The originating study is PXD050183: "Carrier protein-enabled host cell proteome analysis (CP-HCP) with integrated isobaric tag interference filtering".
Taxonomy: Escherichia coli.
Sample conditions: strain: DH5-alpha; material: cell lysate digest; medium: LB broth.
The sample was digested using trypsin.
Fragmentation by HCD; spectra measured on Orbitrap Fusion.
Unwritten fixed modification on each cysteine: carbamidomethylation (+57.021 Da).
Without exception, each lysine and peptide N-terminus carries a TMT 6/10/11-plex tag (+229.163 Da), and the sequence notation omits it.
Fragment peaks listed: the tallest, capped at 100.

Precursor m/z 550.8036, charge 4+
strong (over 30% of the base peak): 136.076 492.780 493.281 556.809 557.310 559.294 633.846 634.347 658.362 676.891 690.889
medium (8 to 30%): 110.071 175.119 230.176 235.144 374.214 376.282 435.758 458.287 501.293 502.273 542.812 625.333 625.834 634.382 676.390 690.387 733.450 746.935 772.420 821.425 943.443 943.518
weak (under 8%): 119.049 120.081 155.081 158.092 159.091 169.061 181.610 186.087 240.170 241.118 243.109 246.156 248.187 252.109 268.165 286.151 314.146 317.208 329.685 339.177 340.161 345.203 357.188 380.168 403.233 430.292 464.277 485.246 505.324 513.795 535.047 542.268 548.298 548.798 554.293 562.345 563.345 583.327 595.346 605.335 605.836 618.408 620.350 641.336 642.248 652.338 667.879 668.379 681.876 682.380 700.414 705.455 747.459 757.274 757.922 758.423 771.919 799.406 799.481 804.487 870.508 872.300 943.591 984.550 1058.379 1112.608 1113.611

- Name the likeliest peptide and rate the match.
  SFVAVHNQPGLYVGQQAR
How sure: 99%

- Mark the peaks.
  559.294: y5
557.310: b8^2+ iso1
556.809: b8^2+
136.076: Imm-Y
633.846: b10^2+
658.362: y6
493.281: b7^2+ iso1
492.780: b7^2+
733.450: b5
175.119: y1
690.387: b11^2+
634.382: b4
435.758: b6^2+
110.071: Imm-H
502.273: y4
625.834: b10-17^2+ iso1
374.214: y3
821.425: y7
625.333: b10-17^2+
548.798: b8-17^2+ iso1
870.508: b6
542.268: y5-17
548.298: b8-17^2+
246.156: y2
563.345: b3
186.087: GQ internal
158.092: y1-17
268.165: PGL internal
357.188: y3-17
464.277: b2
1113.611: b8 iso1
1112.608: b8
984.550: b7
314.146: GQQ internal
252.109: HN internal
243.109: NQ internal
120.081: Imm-F
605.836: b9^2+ iso1
485.246: y4-17
155.081: PG internal
682.380: b11-17^2+ iso1
771.919: b12^2+
340.161: NQP internal
317.208: b1
380.168: HNQ internal
605.335: b9^2+
641.336: y6-17
705.455: a5
329.685: y6^2+
681.876: b11-17^2+

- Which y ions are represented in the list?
  y1, y2, y3, y4, y5, y6 and y7.

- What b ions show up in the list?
  b1, b2, b3, b4, b5, b6, b7, b8, b9, b10, b11 and b12.